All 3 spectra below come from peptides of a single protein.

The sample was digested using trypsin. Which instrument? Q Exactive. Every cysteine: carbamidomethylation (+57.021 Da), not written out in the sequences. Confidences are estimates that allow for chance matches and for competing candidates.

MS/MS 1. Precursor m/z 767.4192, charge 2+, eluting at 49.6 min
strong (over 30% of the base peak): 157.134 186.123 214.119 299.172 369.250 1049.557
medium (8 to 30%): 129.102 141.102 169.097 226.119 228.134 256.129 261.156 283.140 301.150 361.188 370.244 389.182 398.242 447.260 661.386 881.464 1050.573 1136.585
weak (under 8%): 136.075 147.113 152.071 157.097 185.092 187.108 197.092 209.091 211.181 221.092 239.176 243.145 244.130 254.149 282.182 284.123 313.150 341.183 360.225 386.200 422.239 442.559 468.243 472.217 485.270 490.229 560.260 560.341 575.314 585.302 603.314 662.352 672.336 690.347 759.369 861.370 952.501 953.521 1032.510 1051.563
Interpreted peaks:
y_1 +K	147.113
y_2 +N	261.156
y_3 +V	360.225
y_4 +S	447.260
y_5 +L	560.341
y_6 +T	661.386
y_8 +GY	881.464
y_9 +A	952.501
y_10 +P	1049.557
y_11 +S	1136.585
b_3 +AIN	299.172
b_4 +V	398.242
b_5 +S	485.270
y_1-H2O	129.102
y_2-H2O	243.145
y_2-NH3	244.130
b_5-NH3	468.243
a_2	157.134
a_4	370.244
int PA-CO	141.102
int SP-CO	157.097
int PA	169.097
int SP	185.092
int NV-CO	186.123
int VS	187.108
int NV	214.119
int GY	221.092
int PAG	226.119
int IN	228.134
int SPA	256.129
int NVS-H2O	283.140
int NVS	301.150
int SPAG	313.150
int PAGY	389.182
int PAGYT	490.229
int PAGYTL	603.314
imm Y	136.075
Best match: AINVSPAGYTLSVNK
Confidence: 0.99

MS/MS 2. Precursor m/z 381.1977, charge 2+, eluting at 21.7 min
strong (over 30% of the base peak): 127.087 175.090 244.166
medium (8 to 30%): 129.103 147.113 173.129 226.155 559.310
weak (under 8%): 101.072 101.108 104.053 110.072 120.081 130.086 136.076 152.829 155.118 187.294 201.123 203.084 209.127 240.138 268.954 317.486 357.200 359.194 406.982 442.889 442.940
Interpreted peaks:
y_1 +K	147.113
y_2 +P	244.166
y_3 +D	359.194
y_5 +TV	559.310
b_2 +AM	203.084
y_1-H2O	129.103
y_1-NH3	130.086
y_2-H2O	226.155
a_2	175.090
int TV-CO	173.129
int TV	201.123
imm K	101.108
imm M	104.053
Best match: AMTVDPK
Confidence: 0.95

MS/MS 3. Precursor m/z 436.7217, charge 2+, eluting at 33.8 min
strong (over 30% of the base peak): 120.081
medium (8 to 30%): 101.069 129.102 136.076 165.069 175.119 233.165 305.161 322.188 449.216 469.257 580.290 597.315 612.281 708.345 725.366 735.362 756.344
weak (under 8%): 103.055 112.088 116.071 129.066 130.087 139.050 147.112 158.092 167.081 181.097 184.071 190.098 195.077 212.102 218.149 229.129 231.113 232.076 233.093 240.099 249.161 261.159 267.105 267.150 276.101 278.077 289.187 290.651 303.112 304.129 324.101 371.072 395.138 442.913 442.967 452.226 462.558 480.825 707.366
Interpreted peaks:
y_1 +K	147.112
y_2 +A	218.149
y_3 +A	289.187
y_4 +C	449.216
y_5 +Y	612.281
y_6 +L	725.366
b_2 +FL	261.159
y_1-H2O	129.102
y_1-NH3	130.087
a_2	233.165
int CA	232.076
int CAA	303.112
int YC	324.101
int YCA	395.138
imm F	120.081
imm Y	136.076
Best match: FLYCAAK
Confidence: 0.99

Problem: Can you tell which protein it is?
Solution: Ig-like domain-containing protein (HMPREF9195_00071, A0AA87TFY7, Treponema medium).

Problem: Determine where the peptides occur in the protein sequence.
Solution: AMTVDPK (220-226), FLYCAAK (574-580), AINVSPAGYTLSVNK (630-644).

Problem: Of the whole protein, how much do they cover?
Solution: Coverage: 29 of 833 residues, 3%.